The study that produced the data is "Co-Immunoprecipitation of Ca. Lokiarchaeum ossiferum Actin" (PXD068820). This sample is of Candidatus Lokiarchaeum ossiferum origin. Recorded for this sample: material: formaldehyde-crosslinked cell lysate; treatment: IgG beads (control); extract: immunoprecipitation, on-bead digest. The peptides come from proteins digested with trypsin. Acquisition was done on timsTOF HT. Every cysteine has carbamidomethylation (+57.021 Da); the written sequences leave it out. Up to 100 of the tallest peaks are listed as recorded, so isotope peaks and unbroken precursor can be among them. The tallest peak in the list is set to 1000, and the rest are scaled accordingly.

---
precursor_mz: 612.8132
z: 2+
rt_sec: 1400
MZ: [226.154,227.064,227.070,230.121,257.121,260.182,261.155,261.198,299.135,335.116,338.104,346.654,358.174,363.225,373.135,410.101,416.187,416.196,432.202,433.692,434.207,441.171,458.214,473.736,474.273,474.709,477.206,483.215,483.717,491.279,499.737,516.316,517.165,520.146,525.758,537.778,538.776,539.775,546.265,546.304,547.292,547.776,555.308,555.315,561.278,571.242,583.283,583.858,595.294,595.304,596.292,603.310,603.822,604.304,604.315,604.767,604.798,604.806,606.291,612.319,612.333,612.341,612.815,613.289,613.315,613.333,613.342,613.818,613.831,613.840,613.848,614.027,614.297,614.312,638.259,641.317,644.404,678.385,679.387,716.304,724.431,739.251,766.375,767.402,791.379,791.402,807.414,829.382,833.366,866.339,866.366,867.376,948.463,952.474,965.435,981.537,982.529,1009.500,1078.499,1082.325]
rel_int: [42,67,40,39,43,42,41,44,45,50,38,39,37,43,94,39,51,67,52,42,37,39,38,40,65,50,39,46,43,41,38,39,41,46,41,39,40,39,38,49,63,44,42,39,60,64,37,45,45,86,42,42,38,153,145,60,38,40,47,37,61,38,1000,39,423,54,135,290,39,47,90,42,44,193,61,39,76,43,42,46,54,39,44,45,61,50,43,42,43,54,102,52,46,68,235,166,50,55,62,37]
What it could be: {"DQEQHVEVLK": "secure"}
Modified residues: none
Chemical formula: C52H85N15O19
Theoretical neutral mass: 1223.6146 Da
Precursor mass error: -2.3 ppm
Intensity explained: 43%
Bond coverage: 8 of 9
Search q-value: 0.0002
From protein: Pyridinium-3,5-bisthiocarboxylic acid mononucleotide nickel insertion protein (NEF87_003659, A0ABY6HXU3)
Protein positions: 74-83
Organism: Candidatus Lokiarchaeum
Precursor neutral mass: 1223.612 Da
Residues the ladder does not order: V6-E7
Ions assigned: precursor^2+ = 612.815, precursor^2+ iso1 = 613.315, precursor^2+ iso2 = 613.818, b(8) = 965.435, y(8) = 981.537, precursor-NH3^2+ = 604.304, b(7) = 866.366, b(3) = 373.135, b(2)-NH3 = 227.064, b(9) = 1078.499, b(5) = 638.259, y(6) = 724.431, b(7) iso1 = 867.376, b(8)-NH3^2+ = 474.709, y(9)-H2O^2+ = 546.304, b(8)^2+ = 483.215, b(8)^2+ iso1 = 483.717, b(7)^2+ = 433.692, y(9)^2+ = 555.308, y(8)^2+ = 491.279